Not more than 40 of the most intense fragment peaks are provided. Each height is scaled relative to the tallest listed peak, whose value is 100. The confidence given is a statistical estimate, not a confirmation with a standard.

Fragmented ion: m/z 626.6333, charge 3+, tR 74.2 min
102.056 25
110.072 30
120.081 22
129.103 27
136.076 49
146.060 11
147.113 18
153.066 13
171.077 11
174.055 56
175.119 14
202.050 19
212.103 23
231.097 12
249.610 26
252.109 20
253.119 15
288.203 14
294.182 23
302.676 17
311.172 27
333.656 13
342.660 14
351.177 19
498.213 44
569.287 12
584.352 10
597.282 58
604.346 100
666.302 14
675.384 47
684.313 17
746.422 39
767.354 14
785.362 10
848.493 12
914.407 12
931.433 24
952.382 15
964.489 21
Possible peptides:
  HNVM[Oxidation]VSTEW[Dioxidation]AAPNVFK	0.90
Mods: oxidation on M4 and dioxidation on W9
Theoretical neutral mass: 1876.8778 Da
Bonds covered: 12 of 15
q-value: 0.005
Stretches of unproven order: H1-N2, P12-V14
Peak assignments:
147.113: y1
294.182: y2
604.346: y5
302.676: y5(2+)
675.384: y6
746.422: y7
964.489: y8
252.109: b2
351.177: b3
498.213: b4
249.610: b4(2+)
597.282: b5
684.313: b6
342.660: b6(2+)
785.362: b7
914.407: b8
129.103: y1-H2O
666.302: b6-H2O
333.656: b6-H2O(2+)
767.354: b7-H2O
569.287: a5
212.103: PN internal
231.097: TE internal
311.172: PNV internal
102.056: imm(E)
110.072: imm(H)
120.081: imm(F)

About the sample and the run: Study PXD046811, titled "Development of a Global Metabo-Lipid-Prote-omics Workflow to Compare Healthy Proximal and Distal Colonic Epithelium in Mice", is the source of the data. The biological material was derived from Mus musculus. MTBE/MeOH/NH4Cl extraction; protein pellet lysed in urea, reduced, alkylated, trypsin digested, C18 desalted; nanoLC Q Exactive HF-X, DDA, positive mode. Sample conditions: genotype: wild type; health: healthy. Proteins were subjected to digestion with trypsin. Mass spectrometer Q Exactive HF-X, fragmentation HCD.